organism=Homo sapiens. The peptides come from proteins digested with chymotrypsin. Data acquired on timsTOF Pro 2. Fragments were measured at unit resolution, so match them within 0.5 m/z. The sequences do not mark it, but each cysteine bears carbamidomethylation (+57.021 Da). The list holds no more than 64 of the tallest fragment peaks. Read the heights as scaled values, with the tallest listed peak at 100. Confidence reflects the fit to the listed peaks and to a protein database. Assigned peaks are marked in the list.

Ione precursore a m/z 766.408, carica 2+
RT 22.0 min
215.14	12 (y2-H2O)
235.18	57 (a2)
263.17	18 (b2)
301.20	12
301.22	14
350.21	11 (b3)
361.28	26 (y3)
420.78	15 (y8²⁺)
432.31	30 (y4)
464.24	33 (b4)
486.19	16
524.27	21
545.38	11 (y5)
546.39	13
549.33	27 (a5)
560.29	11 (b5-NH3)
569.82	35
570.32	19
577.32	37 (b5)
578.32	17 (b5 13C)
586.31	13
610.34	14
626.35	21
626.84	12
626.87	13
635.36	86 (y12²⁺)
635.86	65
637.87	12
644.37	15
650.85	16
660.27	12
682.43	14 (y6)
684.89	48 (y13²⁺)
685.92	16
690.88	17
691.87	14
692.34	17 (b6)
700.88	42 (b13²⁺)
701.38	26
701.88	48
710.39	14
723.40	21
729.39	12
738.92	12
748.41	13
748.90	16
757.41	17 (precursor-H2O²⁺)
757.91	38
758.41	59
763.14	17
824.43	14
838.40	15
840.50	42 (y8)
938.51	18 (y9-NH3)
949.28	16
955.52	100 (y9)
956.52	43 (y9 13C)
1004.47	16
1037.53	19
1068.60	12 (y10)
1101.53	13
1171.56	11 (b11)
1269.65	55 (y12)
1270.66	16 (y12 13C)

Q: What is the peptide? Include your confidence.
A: YVSNIDGTHIAKTL
Chance of being right: 99%
Other contenders: n/a

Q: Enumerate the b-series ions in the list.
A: b2, b3, b4, b5, b6, b11 and b13.

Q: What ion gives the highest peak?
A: Ion: y9. m/z: 955.52. Corresponds to the last 9 residues (DGTHIAKTL), charge 1+.